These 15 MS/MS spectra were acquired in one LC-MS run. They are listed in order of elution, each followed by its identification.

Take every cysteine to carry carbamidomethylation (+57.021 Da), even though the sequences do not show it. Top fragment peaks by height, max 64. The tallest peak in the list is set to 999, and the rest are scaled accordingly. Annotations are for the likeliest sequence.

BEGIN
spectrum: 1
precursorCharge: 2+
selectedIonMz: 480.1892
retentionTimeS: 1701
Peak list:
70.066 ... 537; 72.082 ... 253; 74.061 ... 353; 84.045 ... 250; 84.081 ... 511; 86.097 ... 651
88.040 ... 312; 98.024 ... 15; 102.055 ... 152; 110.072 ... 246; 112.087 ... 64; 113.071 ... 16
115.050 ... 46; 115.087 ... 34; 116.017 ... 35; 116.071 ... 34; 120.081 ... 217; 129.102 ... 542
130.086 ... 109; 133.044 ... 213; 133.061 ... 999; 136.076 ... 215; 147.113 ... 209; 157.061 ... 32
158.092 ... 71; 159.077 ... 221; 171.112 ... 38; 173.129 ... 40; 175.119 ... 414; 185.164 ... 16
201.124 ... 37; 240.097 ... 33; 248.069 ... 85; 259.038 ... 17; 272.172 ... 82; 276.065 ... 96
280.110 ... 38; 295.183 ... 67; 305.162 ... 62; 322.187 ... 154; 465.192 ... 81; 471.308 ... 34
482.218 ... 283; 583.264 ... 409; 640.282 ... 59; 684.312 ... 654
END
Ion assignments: T immonium = 74.061; a1 = 88.040; R-NH3 immonium = 112.087; F immonium = 120.081; C(cam) immonium = 133.044; y1-NH3 = 158.092; y1 = 175.119; a2 = 248.069; b2 = 276.065; y2-NH3 = 305.162; y2 = 322.187; y3-NH3 = 465.192; y3 = 482.218; y4 = 583.264; y5 = 684.312
Interpretation: DCTTCFR
Match confidence: very high, 99%

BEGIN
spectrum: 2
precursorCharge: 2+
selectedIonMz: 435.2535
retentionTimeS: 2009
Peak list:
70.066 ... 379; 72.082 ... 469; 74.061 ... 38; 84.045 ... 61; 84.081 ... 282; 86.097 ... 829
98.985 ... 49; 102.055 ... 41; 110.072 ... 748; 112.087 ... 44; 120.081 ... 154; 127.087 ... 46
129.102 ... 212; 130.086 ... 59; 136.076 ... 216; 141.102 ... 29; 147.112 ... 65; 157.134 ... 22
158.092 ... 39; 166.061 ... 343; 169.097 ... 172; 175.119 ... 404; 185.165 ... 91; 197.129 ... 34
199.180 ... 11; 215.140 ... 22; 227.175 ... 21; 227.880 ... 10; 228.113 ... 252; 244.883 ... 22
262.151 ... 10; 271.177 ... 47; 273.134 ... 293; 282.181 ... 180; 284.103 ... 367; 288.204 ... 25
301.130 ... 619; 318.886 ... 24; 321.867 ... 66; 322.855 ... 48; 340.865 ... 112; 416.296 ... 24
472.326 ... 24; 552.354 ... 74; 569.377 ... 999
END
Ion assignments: P immonium = 70.066; L/I immonium = 86.097; H immonium = 110.072; R-NH3 immonium = 112.087; Y immonium = 136.076; int(PA-CO) = 141.102; y1-NH3 = 158.092; int(PA) = 169.097; y1 = 175.119; int(LL-CO) = 199.180; int(LL) = 227.175; y2-NH3 = 271.177; a2 = 273.134; int(PAL) = 282.181; y2 = 288.204; b2 = 301.130; y4 = 472.326; y5-NH3 = 552.354; y5 = 569.377
Interpretation: YHPALLR
Match confidence: high, 90%

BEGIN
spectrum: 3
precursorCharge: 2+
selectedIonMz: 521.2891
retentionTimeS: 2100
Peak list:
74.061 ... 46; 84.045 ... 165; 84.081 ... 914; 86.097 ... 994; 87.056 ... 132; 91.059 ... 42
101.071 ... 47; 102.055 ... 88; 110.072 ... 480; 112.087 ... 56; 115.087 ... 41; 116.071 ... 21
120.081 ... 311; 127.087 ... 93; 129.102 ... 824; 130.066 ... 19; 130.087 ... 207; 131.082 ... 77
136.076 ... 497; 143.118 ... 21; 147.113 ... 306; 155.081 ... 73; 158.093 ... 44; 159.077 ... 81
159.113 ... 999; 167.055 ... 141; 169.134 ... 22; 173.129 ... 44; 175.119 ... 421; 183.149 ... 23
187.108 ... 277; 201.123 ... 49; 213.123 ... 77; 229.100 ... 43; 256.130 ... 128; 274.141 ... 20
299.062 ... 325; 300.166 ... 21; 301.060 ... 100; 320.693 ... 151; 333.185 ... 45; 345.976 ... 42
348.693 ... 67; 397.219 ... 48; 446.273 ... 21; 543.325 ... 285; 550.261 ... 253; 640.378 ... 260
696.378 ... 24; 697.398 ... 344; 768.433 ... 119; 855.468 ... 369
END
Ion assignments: T immonium = 74.061; L/I immonium = 86.097; R-NH3 immonium = 112.087; int(GP-CO) = 127.087; int(SA-CO) = 131.082; int(GP) = 155.081; y1-NH3 = 158.093; int(SA) = 159.077; a2 = 159.113; y1 = 175.119; b2 = 187.108; b3-H2O = 256.130; b3 = 274.141; y6²⁺ = 320.693; y3 = 333.185; y4 = 446.273; y5 = 543.325; y6 = 640.378; y7 = 697.398; y8 = 768.433; y9 = 855.468
Interpretation: SVSAGPPLTGR
Match confidence: very high, 99%

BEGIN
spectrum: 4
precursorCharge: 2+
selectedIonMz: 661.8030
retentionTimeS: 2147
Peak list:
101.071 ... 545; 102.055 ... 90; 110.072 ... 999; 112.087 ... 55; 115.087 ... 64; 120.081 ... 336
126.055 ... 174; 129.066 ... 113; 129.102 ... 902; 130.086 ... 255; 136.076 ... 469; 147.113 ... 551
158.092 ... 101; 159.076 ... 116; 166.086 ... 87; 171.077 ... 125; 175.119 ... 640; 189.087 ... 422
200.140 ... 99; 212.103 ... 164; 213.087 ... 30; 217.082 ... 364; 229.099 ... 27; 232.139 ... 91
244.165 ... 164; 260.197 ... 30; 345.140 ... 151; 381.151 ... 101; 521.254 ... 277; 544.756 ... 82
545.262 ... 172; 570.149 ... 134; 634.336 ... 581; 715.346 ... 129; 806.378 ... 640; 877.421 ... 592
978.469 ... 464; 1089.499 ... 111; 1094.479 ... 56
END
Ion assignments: Q immonium = 101.071; E immonium = 102.055; R-NH3 immonium = 112.087; int(AG) = 129.066; y1-NH3 = 158.092; y1 = 175.119; a2 = 189.087; b2 = 217.082; y2 = 232.139; b3 = 345.140; y5 = 521.254; y11-H2O²⁺ = 544.756; y6 = 634.336; y8 = 806.378; y9 = 877.421; y10 = 978.469; y11-NH3 = 1089.499
Interpretation: SEQTAGDLSMAGR
Match confidence: very high, 99%

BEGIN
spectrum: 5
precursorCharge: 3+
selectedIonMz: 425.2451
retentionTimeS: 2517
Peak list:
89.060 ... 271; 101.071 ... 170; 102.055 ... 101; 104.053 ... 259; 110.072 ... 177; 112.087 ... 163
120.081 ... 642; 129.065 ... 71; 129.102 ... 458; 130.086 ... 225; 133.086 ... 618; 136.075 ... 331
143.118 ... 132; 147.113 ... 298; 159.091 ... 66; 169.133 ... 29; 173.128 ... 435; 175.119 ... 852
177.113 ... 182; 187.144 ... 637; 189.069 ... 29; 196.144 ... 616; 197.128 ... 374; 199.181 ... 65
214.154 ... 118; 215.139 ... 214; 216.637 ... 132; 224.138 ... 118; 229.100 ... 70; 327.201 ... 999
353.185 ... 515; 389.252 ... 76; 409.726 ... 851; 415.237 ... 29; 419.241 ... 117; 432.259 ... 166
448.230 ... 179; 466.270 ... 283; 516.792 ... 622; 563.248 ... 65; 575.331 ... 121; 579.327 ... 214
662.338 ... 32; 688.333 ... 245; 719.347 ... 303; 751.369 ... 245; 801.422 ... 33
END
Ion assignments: a1 = 101.071; E immonium = 102.055; R-NH3 immonium = 112.087; y1 = 175.119; a2 = 214.154; y3²⁺ = 216.637; b2-H2O = 224.138; y6²⁺ = 353.185; y7²⁺ = 409.726; y3-NH3 = 415.237; precursor-H2O³⁺ = 419.241; y8²⁺ = 466.270; y9²⁺ = 516.792; y6-NH3 = 688.333; y7-NH3 = 801.422
Interpretation: QLTLLGSETRR
Match confidence: very high, 99%

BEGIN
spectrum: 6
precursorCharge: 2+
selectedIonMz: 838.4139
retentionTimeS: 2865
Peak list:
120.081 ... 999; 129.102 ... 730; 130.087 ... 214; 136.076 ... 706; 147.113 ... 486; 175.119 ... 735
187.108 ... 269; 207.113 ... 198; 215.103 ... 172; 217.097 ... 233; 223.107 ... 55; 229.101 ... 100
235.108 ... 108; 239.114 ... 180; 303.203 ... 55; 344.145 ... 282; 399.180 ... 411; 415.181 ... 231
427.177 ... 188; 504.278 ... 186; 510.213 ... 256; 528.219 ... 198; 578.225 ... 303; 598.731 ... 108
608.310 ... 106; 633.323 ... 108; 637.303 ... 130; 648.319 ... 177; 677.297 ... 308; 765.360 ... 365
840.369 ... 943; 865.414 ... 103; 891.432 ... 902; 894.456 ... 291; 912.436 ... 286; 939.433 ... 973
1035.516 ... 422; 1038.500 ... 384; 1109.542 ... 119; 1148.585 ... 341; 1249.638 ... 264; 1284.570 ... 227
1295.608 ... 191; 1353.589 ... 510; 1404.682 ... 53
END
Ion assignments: y1-H2O = 129.102; y1-NH3 = 130.087; y1 = 147.113; y3 = 303.203; a4 = 399.180; b4 = 427.177; y5 = 504.278; b5-H2O = 510.213; b5 = 528.219; y6 = 633.323; b15²⁺ = 765.360; y8 = 865.414; b9-H2O = 894.456; y10 = 1035.516; y12 = 1249.638
Interpretation: MSAHTLGLTMESNGVK
Match confidence: very high, 99%

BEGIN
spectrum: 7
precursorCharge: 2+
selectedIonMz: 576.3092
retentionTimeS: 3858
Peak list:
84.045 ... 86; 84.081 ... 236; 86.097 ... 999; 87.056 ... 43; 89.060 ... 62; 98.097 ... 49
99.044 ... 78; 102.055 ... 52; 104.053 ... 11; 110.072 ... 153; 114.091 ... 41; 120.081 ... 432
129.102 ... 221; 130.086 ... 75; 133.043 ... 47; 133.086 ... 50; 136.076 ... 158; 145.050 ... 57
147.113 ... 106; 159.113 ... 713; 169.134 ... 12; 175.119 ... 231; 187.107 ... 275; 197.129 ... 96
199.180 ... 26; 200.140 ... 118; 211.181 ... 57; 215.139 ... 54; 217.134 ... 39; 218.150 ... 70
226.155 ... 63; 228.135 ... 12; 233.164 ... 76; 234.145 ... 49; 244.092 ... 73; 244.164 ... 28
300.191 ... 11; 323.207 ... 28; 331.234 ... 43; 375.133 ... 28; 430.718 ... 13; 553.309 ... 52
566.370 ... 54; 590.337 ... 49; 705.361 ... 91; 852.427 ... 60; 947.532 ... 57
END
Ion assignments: K-NH3 immonium = 84.081; L/I immonium = 86.097; M immonium = 104.053; F immonium = 120.081; y1-H2O = 129.102; y1-NH3 = 130.086; y1 = 147.113; a2 = 159.113; b2 = 187.107; y2-H2O = 200.140; y2 = 218.150; int(DGA) = 244.092; b3 = 300.191; y3 = 331.234; int(DGAM) = 375.133; y6 = 590.337; y7 = 705.361; y8 = 852.427
Interpretation: SVLFDGAMLAK
Match confidence: very high, 99%

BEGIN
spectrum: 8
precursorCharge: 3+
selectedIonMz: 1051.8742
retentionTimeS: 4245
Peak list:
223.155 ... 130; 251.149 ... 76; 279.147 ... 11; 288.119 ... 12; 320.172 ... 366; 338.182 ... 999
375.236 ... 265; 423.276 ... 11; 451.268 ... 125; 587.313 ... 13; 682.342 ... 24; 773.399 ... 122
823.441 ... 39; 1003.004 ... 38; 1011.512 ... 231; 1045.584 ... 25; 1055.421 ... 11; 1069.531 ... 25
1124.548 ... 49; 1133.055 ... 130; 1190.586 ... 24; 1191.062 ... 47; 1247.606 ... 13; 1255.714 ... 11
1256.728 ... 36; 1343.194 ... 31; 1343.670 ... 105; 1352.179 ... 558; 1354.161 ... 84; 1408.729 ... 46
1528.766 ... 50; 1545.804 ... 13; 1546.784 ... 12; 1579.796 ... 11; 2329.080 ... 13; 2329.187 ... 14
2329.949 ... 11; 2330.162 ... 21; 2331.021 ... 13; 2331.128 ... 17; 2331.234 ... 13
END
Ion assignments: int(IH-CO) = 223.155; int(IH) = 251.149; b3-H2O = 320.172; b3 = 338.182; y3 = 375.236; b4 = 451.268; y5 = 587.313; int(PLLDQD) = 682.342; y14²⁺ = 773.399; y7-NH3 = 823.441; y18-NH3²⁺ = 1003.004; y18²⁺ = 1011.512; y20-NH3²⁺ = 1124.548; y20²⁺ = 1133.055; y24²⁺ = 1352.179; y25²⁺ = 1408.729; y14-NH3 = 1528.766; y14 = 1545.804
Interpretation: SIHIPLLDQDSFIEPSGNHNVPRPDSIR
Match confidence: high, 90%

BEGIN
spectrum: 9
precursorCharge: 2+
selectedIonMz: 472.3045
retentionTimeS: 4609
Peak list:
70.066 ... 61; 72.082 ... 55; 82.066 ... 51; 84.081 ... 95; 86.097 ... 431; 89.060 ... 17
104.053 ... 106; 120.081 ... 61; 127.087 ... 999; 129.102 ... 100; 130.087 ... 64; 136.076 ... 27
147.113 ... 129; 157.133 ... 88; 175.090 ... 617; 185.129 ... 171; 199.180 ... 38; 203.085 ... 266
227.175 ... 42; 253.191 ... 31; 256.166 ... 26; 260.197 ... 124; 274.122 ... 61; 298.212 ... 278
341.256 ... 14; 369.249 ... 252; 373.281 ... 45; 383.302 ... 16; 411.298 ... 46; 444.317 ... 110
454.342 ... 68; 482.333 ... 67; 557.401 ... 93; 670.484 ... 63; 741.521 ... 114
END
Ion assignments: K-NH3 immonium = 84.081; L/I immonium = 86.097; M immonium = 104.053; y1-H2O = 129.102; y1-NH3 = 130.087; y1 = 147.113; int(AL-CO) = 157.133; a2 = 175.090; int(AL) = 185.129; int(LI-CO) = 199.180; b2 = 203.085; int(LI) = 227.175; y2 = 260.197; b3 = 274.122; int(ALI) = 298.212; int(ALIA) = 369.249; y3 = 373.281; int(LIAL) = 411.298; y4 = 444.317; y5 = 557.401; y6 = 670.484; y7 = 741.521
Interpretation: AMALIALLK
Match confidence: very high, 99%

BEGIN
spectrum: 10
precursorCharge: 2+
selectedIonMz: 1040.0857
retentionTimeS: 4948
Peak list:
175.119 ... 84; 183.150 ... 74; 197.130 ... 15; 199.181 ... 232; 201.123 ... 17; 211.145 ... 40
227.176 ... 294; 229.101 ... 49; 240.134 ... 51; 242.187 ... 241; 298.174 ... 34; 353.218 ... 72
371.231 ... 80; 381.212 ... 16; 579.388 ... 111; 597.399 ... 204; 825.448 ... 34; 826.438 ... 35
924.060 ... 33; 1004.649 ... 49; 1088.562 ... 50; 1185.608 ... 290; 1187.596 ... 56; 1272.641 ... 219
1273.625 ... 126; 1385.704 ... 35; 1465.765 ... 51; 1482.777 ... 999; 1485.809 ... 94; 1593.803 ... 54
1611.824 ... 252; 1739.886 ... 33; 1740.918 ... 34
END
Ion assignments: y1 = 175.119; int(PI-CO) = 183.150; a2 = 199.181; int(IS) = 201.123; int(PI) = 211.145; b2 = 227.176; int(LK) = 242.187; int(PIS) = 298.174; int(LKE-H2O) = 353.218; int(LKE) = 371.231; b5-H2O = 579.388; b5 = 597.399; y9 = 1088.562; y10 = 1185.608; y11 = 1272.641; y13-NH3 = 1465.765; y13 = 1482.777; y14-H2O = 1593.803; y14 = 1611.824
Interpretation: LILKEPISPSSANFFLFR
Match confidence: very high, 99%

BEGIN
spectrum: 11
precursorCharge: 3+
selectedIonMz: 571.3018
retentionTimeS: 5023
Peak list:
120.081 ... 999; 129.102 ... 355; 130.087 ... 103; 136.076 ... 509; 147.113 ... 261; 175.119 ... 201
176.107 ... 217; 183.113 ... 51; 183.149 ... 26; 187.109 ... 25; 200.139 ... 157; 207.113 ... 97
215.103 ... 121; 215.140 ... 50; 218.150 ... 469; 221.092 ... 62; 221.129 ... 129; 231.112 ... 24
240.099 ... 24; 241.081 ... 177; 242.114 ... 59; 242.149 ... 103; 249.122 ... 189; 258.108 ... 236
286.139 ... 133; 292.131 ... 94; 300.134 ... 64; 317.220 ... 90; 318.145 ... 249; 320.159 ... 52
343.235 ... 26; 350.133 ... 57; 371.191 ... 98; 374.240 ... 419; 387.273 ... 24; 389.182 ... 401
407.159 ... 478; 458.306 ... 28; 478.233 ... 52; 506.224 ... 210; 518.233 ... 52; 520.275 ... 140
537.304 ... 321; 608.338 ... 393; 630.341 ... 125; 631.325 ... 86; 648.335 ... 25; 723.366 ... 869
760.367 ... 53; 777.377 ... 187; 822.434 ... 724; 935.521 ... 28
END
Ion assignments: F immonium = 120.081; y1-H2O = 129.102; y1-NH3 = 130.087; Y immonium = 136.076; y1 = 147.113; int(VD-CO) = 187.109; y2-H2O = 200.139; int(VD) = 215.103; y2 = 218.150; int(YG) = 221.092; a2 = 221.129; b2-H2O = 231.112; int(QE-H2O) = 240.099; int(IQ) = 242.149; b2 = 249.122; int(QE) = 258.108; int(VDA) = 286.139; int(AYG) = 292.131; y3 = 317.220; b3-H2O = 318.145; int(YGV) = 320.159; int(DAY) = 350.133; int(IQE) = 371.191; y4 = 374.240; b4-H2O = 389.182; int(DAYG) = 407.159; b5 = 520.275; y5 = 537.304; y6 = 608.338; b6 = 648.335; y7 = 723.366; b7 = 777.377; y8 = 822.434; y9 = 935.521
Interpretation: FTSAIQEIVDAYGVAK
Match confidence: very high, 99%

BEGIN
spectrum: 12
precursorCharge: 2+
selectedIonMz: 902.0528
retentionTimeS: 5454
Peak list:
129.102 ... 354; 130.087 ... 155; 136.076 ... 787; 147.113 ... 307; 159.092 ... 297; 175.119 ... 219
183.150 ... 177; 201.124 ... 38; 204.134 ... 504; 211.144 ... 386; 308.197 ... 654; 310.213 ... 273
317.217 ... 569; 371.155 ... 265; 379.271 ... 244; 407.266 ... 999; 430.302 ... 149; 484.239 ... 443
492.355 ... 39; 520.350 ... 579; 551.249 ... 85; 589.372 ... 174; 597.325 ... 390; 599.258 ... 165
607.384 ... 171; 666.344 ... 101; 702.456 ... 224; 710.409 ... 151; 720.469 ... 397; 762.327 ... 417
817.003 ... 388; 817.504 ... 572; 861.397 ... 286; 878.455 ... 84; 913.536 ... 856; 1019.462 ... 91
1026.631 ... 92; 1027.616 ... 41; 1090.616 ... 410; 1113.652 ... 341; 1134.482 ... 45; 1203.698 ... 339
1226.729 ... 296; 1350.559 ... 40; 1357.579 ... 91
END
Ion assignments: y1-H2O = 129.102; y1-NH3 = 130.087; y1 = 147.113; y2 = 204.134; int(PPL) = 308.197; int(PLV) = 310.213; y3 = 317.217; int(PSGE) = 371.155; int(PPLV) = 407.266; y4 = 430.302; int(PSGEL) = 484.239; int(PPLVI) = 520.350; int(PSGELI) = 597.325; int(PPLVIS) = 607.384; y16²⁺ = 817.003; y16²⁺ M+1 = 817.504; y9 = 913.536; y10 = 1026.631; y11 = 1113.652; y12 = 1226.729
Interpretation: VAPPLVISLPSGELILGK
Match confidence: very high, 99%

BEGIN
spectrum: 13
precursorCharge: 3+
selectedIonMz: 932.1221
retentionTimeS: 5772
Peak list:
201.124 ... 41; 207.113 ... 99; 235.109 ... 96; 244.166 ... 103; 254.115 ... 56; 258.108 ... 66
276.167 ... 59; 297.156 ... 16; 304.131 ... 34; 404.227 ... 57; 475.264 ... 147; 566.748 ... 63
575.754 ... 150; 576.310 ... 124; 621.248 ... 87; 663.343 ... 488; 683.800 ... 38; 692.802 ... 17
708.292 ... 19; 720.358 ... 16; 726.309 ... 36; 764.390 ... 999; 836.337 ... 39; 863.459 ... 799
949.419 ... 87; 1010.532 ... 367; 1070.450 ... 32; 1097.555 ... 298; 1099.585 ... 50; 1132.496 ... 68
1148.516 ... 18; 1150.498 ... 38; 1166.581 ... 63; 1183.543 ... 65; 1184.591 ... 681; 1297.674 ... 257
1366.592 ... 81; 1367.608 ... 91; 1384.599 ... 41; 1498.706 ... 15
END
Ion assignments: int(SL) = 201.124; a2 = 207.113; b2 = 235.109; y2 = 276.167; y3 = 404.227; y4 = 475.264; y5 = 576.310; int(PSSGYE) = 621.248; y6 = 663.343; b7-H2O = 708.292; b7 = 726.309; y7 = 764.390; y8 = 863.459; y9 = 1010.532; b10 = 1070.450; y10 = 1097.555; y11-H2O = 1166.581; y11 = 1184.591; y12 = 1297.674; b13-H2O = 1366.592; b13 = 1384.599
Interpretation: FSPSSGYETNLNSLLSSFVTSTAQTR
Match confidence: very high, 99%

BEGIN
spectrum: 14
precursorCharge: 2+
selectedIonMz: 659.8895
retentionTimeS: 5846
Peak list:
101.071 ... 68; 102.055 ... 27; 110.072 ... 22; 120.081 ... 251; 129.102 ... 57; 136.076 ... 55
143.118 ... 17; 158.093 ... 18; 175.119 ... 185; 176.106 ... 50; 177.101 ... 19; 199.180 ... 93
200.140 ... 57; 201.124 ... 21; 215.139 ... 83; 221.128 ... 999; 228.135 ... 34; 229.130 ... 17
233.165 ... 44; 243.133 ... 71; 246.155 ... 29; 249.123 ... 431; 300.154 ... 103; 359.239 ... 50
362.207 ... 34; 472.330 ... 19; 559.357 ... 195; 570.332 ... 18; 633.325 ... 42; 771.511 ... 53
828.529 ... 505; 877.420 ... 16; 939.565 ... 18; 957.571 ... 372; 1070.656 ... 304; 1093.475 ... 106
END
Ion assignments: E immonium = 102.055; F immonium = 120.081; y1-NH3 = 158.093; y1 = 175.119; int(SI) = 201.124; int(LE-CO) = 215.139; a2 = 221.128; y2-NH3 = 229.130; int(LE) = 243.133; y2 = 246.155; b2 = 249.123; int(LEG) = 300.154; y3 = 359.239; b3 = 362.207; y5 = 559.357; y7 = 771.511; y8 = 828.529; y9-H2O = 939.565; y9 = 957.571; y10 = 1070.656
Interpretation: TFLEGLVSILAR
Match confidence: very high, 99%

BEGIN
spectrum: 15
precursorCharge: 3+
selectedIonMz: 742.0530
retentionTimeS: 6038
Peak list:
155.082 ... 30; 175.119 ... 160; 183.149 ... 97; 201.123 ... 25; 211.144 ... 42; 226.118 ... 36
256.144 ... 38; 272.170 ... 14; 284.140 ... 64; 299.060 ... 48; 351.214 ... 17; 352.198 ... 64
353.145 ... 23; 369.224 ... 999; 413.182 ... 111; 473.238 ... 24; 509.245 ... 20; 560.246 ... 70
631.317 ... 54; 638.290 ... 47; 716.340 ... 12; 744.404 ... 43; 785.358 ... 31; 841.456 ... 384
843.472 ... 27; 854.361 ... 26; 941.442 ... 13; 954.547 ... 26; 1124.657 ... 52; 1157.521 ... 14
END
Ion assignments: int(PG) = 155.082; y1 = 175.119; int(LP-CO) = 183.149; int(LP) = 211.144; int(PGA) = 226.118; int(PW-CO) = 256.144; y2 = 272.170; int(PW) = 284.140; y3-H2O = 351.214; y3-NH3 = 352.198; b4-H2O = 353.145; y3 = 369.224; int(PWE) = 413.182; int(PLFD) = 473.238; int(PWEF) = 560.246; y5 = 631.317; int(PGAPWE) = 638.290; int(PWEFVG) = 716.340; y6 = 744.404; y7 = 841.456; y14²⁺ = 843.472; b8 = 854.361; y8 = 954.547; y10 = 1124.657; b11 = 1157.521
Interpretation: ESPGAPWEFVGLLPLFDPPR
Match confidence: very high, 99%

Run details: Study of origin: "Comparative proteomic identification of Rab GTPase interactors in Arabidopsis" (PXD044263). The specimen is from Arabidopsis thaliana. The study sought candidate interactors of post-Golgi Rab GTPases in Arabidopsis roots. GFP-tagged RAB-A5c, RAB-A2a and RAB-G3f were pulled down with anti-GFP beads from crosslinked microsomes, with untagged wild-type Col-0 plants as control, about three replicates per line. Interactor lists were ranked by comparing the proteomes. The enzyme used for digestion was trypsin. Recorded on Q Exactive.